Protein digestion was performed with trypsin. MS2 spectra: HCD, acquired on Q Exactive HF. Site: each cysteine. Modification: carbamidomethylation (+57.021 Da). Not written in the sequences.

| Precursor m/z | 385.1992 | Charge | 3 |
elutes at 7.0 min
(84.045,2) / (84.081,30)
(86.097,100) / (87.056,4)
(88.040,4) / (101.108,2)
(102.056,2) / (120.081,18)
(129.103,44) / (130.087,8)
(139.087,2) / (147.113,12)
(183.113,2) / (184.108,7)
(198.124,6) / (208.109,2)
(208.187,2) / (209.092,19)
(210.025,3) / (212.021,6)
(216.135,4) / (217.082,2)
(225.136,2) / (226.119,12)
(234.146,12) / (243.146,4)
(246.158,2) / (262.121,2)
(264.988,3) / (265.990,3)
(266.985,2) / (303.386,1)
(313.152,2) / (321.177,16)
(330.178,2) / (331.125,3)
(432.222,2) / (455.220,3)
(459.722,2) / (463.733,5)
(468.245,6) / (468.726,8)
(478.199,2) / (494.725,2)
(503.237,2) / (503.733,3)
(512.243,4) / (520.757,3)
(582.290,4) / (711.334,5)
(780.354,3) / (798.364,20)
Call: INKSENFSSK [99%]
Precursor error: -1.5 ppm
Explained intensity: 76%
What each peak is:
147.113  y1
234.146  y2
321.177  y3
468.245  y4
582.290  y5
711.334  y6
798.364  y7
463.733  y8++
520.757  y9++
129.103  y1-H2O
130.087  y1-NH3
216.135  y2-H2O
780.354  y7-H2O
455.220  y8-NH3++
512.243  y9-NH3++
217.082  internal-SE
243.146  internal-NK
262.121  internal-NF
330.178  internal-NKS
331.125  internal-SEN
84.045  immonium E-H2O
84.081  immonium K-NH3
86.097  immonium L/I
87.056  immonium N
101.108  immonium K
102.056  immonium E
120.081  immonium F